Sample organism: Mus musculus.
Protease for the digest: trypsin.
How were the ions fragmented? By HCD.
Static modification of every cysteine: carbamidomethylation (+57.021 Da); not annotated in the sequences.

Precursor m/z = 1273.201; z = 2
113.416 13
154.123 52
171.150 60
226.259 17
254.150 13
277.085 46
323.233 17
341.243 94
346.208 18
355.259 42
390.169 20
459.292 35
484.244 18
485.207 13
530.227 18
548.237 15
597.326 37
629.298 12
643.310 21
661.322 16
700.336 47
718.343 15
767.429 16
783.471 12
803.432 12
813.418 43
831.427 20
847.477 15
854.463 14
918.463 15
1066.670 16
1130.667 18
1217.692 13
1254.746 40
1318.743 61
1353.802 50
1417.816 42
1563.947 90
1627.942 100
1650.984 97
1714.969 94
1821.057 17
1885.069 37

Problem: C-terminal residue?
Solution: It is lysine (K).

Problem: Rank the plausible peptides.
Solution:
1. GTLM[Oxidation]ELGISPIVTSGLIM[Oxidation]QLLAGAK [99%]

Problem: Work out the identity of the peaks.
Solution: 1627.942 -> y(16); 1650.984 -> y(17)-CH4SO; 1714.969 -> y(17); 1563.947 -> y(16)-CH4SO; 1318.743 -> y(13); 1353.802 -> y(14)-CH4SO; 700.336 -> b(7)-H2O; 277.085 -> int M[Oxidation]E; 813.418 -> b(8)-H2O; 1417.816 -> y(14); 1254.746 -> y(13)-CH4SO; 597.326 -> b(6)-CH4SO; 1885.069 -> y(19); 459.292 -> y(5); 643.310 -> b(6)-H2O; 390.169 -> int LM[Oxidation]E; 831.427 -> b(8); 346.208 -> y(4); 530.227 -> b(5)-H2O; 1130.667 -> y(11); 484.244 -> b(5)-CH4SO; 767.429 -> b(8)-CH4SO; 661.322 -> b(6); 847.477 -> y(8); 718.343 -> b(7); 548.237 -> b(5); 918.463 -> b(9); 854.463 -> b(9)-CH4SO; 254.150 -> b(3)-H2O; 1217.692 -> y(12); 803.432 -> a(8); 783.471 -> y(8)-CH4SO

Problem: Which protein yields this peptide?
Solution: Protein transport protein Sec61 subunit alpha isoform 2 (Sec61a2, Q9JLR1), residues 74 to 98 (shared; other genes: 1).